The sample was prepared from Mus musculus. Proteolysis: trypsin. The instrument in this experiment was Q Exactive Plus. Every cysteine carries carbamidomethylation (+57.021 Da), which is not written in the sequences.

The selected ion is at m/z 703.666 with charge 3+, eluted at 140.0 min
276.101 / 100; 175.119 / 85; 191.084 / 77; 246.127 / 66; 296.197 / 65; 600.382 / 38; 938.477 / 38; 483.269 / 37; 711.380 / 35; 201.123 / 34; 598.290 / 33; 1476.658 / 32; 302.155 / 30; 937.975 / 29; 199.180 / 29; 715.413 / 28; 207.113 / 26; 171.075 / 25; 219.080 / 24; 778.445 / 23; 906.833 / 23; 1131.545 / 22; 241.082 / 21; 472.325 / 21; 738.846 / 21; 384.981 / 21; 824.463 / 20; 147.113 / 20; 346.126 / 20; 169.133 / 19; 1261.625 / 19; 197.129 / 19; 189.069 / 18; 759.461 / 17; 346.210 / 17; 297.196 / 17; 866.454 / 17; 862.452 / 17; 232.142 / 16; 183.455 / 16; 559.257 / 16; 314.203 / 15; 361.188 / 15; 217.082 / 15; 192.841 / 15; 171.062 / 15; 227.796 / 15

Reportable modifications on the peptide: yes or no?
None.

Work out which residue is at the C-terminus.
Lysine, i.e. K.

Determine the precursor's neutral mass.
It is 2107.976 Da, since (m/z − 1.00728) × 3 gives that value.

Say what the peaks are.
- y1, 147.113
- y4, 346.210
- y5, 483.269
- y6, 598.290
- y7, 711.380
- y8, 824.463
- y13^2, 738.846
- b2, 219.080
- b3, 276.101
- y2-17, 201.123
- a2, 191.084
- internal GML, 302.155
- internal SEE, 346.126

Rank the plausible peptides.
SMGMLLSEECFILDHGAAK, 0.99

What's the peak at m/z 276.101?
mz=276.101; ion=b3; description=the first 3 residues (SMG), charge 1+

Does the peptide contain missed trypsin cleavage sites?
None.

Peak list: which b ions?
b2 and b3.

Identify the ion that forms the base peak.
m/z 276.101: b3, the first 3 residues (SMG), charge 1+.